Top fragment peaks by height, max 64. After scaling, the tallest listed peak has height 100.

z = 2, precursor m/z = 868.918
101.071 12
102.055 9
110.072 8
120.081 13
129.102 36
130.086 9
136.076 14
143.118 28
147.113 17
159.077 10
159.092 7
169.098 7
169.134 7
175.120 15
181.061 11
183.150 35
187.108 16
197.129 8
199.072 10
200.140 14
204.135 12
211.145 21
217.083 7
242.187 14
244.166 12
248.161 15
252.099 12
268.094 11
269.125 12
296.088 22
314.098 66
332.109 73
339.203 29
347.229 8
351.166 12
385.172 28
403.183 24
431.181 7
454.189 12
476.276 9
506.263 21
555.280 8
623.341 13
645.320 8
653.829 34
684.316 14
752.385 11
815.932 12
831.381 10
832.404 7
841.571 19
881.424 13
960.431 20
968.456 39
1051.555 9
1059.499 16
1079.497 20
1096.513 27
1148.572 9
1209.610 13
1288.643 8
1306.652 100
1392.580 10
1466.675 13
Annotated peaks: y1 at 147.113 | y2 at 248.161 | y3 at 347.229 | y4 at 476.276 | y5 at 623.341 | y6 at 752.385 | y7 at 881.424 | y8 at 968.456 | y9 at 1096.513 | y10 at 1209.610 | y11 at 1306.652 | y11++ at 653.829 | b2 at 217.083 | b3 at 332.109 | b4 at 431.181 | y1-H2O at 129.102 | y1-NH3 at 130.086 | y9-NH3 at 1079.497 | y11-H2O at 1288.643 | y11-NH3++ at 645.320 | b2-H2O at 199.072 | b3-H2O at 314.098 | a1 at 102.055 | a4 at 403.183 | int(VP-CO) at 169.134 | int(PL-CO) at 183.150 | int(VP) at 197.129 | int(PL) at 211.145 | int(PLQ) at 339.203 | int(PLQSE) at 555.280 | int(PLQSEE) at 684.316 | Imm-Q at 101.071 | Imm-F at 120.081
Hits:
1. ESDVPLQSEEFEVTK (firm, 99%)
Explained intensity: 63%
Bond coverage: 13 of 14
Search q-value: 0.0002
Organism: Equus caballus

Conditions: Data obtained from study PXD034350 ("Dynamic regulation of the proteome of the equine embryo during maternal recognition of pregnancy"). The sample is from Equus caballus. Sample conditions: material: embryo (conceptus). For digestion, trypsin was used. The mass spectrometer used was Q Exactive HF, with HCD as the fragmentation method.